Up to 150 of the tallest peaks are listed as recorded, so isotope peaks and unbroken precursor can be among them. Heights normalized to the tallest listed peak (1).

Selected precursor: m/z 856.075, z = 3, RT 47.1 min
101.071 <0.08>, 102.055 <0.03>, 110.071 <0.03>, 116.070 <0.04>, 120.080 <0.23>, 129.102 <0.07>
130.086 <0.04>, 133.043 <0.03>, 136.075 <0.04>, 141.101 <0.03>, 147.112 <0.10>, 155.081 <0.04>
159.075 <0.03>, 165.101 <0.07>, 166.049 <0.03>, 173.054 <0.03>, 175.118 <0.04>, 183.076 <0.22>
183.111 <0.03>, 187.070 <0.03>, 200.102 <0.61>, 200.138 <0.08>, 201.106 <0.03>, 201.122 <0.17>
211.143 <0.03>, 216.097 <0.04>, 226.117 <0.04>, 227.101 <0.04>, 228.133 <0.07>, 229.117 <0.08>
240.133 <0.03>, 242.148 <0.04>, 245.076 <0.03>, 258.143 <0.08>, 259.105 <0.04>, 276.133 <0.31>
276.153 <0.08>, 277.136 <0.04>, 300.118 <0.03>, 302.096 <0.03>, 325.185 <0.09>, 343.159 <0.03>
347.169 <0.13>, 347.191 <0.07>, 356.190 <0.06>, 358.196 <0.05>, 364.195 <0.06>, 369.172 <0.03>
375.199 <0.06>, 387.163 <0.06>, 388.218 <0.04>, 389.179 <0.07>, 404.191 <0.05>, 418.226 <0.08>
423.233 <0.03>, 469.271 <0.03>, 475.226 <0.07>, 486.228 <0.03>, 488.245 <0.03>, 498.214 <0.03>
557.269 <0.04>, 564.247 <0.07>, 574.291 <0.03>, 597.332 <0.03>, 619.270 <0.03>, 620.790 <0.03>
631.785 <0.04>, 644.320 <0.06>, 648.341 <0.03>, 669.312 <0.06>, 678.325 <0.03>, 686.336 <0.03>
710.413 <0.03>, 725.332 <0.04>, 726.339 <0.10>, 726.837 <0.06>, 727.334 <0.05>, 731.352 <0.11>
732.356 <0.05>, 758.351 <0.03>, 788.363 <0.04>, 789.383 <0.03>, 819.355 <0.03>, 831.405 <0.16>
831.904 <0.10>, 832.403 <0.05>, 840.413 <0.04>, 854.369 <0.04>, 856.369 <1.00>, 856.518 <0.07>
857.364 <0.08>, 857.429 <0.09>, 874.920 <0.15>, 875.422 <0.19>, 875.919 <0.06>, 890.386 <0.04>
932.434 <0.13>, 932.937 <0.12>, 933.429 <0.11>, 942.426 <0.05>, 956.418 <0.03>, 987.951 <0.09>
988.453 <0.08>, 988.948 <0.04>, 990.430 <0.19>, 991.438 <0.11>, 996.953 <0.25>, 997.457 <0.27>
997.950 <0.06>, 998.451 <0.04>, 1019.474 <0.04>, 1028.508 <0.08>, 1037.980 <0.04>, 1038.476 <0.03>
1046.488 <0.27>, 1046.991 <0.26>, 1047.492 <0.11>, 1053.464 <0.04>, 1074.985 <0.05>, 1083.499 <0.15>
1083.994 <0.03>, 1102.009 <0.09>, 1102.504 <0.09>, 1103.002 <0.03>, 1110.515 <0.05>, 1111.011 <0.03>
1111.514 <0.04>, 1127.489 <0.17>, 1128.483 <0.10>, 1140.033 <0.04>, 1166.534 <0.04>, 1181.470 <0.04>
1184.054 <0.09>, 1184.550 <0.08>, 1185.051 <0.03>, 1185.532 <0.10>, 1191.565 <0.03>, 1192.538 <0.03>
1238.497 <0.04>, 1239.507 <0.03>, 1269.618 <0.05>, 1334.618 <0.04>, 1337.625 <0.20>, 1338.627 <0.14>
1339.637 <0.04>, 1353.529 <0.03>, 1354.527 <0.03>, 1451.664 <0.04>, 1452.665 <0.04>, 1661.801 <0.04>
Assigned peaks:
147.112	y1 +K
276.153	y2 +E
347.191	y3 +A
418.226	y4 +A
644.320	y6 +PE
731.352	y7 +S
990.430	y10 +GSD
1127.489	y11 +H
564.247	y11^2
620.790	y12^2 +L
1337.625	y13 +P
669.312	y13^2
1451.664	y14 +N
726.339	y14^2
1661.801	y16 +PI
831.405	y16^2
874.920	y17^2 +S
932.434	y18^2 +D
996.953	y19^2 +E
1046.488	y20^2 +V
1184.054	y22^2 +FQ
200.102	b2 +AQ
347.169	b3 +F
475.226	b4 +Q
574.291	b5 +V
1074.985	b20^2
1110.515	b21^2 +A
129.102	y1-18
130.086	y1-17
258.143	y2-18
987.951	y19-18^2
1037.980	y20-17^2
183.076	b2-17
557.269	b5-17
200.138	int(QV-28)
201.122	int(VE-28)
211.143	int(PI)
227.101	int(PE)
228.133	int(QV)
229.117	int(VE)
245.076	int(ED)
276.133	int(QF)
300.118	int(DSP)
325.185	int(PIN)
369.172	int(PEAA)
375.199	int(FQV)
404.191	int(QFQ)
498.214	int(PEAAE)
101.071	imm Q
102.055	imm E
110.071	imm H
120.080	imm F
201.106	b2 isotope
277.136	int(QF) isotope
726.837	y14^2 isotope
727.334	y14^2 2nd isotope
732.356	y7 isotope
831.904	y16^2 isotope
832.403	y16^2 2nd isotope
875.422	y17^2 isotope
875.919	y17^2 2nd isotope
932.937	y18^2 isotope
988.453	y19-18^2 isotope
988.948	y19-18^2 2nd isotope
991.438	y10 isotope
997.457	y19^2 isotope
997.950	y19^2 2nd isotope
998.451	y19^2 3rd isotope
1038.476	y20-17^2 isotope
1046.991	y20^2 isotope
1047.492	y20^2 2nd isotope
1111.011	b21^2 isotope
1111.514	b21^2 2nd isotope
1128.483	y11 isotope
1184.550	y22^2 isotope
1185.051	y22^2 2nd isotope
1338.627	y13 isotope
1339.637	y13 2nd isotope
1452.665	y14 isotope
Peptide: AQFQVEDSPINPLHGSDSPEAAEK
Probability correct: 99%
Modified residues: none
Molecular formula: C110H168N30O41
Monoisotopic mass: 2565.1983 Da
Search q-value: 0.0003
Precursor neutral mass: 2565.203 Da

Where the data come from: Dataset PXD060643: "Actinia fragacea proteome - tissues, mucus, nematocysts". organism=Actinia fragacea. Recorded for this sample: extract: SDT buffer protein extract, trypsin digest. Protein cleavage by trypsin. Spectra were acquired on Q Exactive HF.